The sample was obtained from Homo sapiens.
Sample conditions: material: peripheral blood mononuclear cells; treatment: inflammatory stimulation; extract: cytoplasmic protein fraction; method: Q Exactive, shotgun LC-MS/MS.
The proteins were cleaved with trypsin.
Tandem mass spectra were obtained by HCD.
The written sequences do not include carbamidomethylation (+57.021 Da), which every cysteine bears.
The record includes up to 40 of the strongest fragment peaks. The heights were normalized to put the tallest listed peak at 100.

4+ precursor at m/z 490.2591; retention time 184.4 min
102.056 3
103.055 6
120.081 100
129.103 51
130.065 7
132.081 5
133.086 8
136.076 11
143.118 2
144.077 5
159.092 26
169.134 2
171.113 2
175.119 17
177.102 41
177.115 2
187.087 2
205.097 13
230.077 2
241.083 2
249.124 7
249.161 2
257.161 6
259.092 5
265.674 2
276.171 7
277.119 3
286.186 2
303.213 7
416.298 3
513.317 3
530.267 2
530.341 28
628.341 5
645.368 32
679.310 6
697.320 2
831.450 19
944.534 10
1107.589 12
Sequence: LGFEEFKYLWN[Deamidated]NIKR
Certainty: 99%
Other possibilities: none in contention
Modifications: deamidation on N11 | Formula: C94H136N22O24 | Error: -1.3 ppm | Intensity explained: 79% | Backbone bonds with an ion: 9 of 14 | Protein match: Calpain small subunit 1 (CAPNS1, P04632) | Position in protein: 159-173 | Taxon: Homo sapiens | Precursor neutral mass: 1957.007 Da | Residues the ladder does not order: L1-G2, F3-K7
Explained peaks: 102.056: immonium E, 120.081: immonium F, 136.076: immonium Y, 143.118: a_2, 159.092: immonium W, 171.113: b_2, 175.119: y_1, 177.102: int(GF-CO), 205.097: int(GF), 230.077: int(N[Deamidated]N), 241.083: int(EE-H2O), 249.124: int(FE-CO), 257.161: y_4-NH3^2, 259.092: int(EE), 265.674: y_4^2, 276.171: int(FK), 277.119: int(FE), 286.186: y_2-NH3, 303.213: y_2, 416.298: y_3, 513.317: y_4-NH3, 530.341: y_4, 628.341: y_5-NH3, 645.368: y_5, 831.450: y_6, 944.534: y_7, 1107.589: y_8